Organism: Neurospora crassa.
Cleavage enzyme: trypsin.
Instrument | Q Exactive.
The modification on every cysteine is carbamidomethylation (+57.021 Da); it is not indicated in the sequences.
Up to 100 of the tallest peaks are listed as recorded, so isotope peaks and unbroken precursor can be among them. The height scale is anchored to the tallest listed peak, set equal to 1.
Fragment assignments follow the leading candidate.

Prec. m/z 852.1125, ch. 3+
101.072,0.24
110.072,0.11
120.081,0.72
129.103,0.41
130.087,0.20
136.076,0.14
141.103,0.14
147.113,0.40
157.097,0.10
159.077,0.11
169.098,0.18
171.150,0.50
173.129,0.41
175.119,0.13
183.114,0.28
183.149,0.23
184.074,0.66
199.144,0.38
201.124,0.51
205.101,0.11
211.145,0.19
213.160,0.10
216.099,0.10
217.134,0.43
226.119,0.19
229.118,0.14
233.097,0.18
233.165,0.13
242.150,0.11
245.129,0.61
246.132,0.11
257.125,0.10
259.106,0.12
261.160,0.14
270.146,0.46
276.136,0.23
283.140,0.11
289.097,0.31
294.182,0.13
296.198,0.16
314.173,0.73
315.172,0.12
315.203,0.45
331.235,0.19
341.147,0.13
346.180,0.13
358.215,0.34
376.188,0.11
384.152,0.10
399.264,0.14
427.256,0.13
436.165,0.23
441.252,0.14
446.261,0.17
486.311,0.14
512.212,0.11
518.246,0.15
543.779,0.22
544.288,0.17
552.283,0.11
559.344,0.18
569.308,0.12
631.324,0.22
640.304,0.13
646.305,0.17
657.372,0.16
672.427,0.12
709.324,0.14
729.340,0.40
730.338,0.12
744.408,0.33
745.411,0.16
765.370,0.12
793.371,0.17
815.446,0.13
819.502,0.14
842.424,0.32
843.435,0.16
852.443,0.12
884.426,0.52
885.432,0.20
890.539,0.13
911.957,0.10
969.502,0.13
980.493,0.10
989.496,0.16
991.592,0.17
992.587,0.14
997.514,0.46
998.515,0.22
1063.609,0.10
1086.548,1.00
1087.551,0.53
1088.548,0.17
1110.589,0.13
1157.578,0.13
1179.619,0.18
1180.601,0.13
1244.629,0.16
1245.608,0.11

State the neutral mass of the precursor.
2553.316 Da, the result of (m/z minus 1.00728) times 3.

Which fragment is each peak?
- 147.113: y1 +K
- 294.182: y2 +F
- 441.252: y3 +F
- 569.308: y4 +Q
- 729.340: y5 +C
- 842.424: y6 +I
- 989.496: y7 +F
- 1086.548: y8 +P
- 543.779: y8++
- 1157.578: y9 +A
- 1244.629: y10 +S
- 341.147: b4
- 512.212: b6 +GN
- 640.304: b7 +K
- 884.426: b9 +PF
- 997.514: b10 +I
- 1110.589: b11 +L
- 129.103: y1-H2O
- 130.087: y1-NH3
- 552.283: y4-NH3
- 980.493: b10-NH3
- 1179.619: b12-H2O
- 1180.601: b12-NH3
- 226.119: a3
- 216.099: internal-ASG
- 259.106: internal-SGN
- 358.215: internal-PFI
- 436.165: internal-CQF
- 486.311: internal-KPFI
- 518.246: internal-PFIC
- 646.305: internal-PFICQ
- 793.371: internal-PFICQF
- 101.072: immonium Q
- 120.081: immonium F
- 730.338: y5 isotope
- 843.435: y6 isotope
- 885.432: b9 isotope
- 998.515: b10 isotope
- 1087.551: y8 isotope
- 1088.548: y8 2nd isotope

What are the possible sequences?
* (-17.03)-QAASGNKPFILSLSAPFICQFFK	almost certain, 99%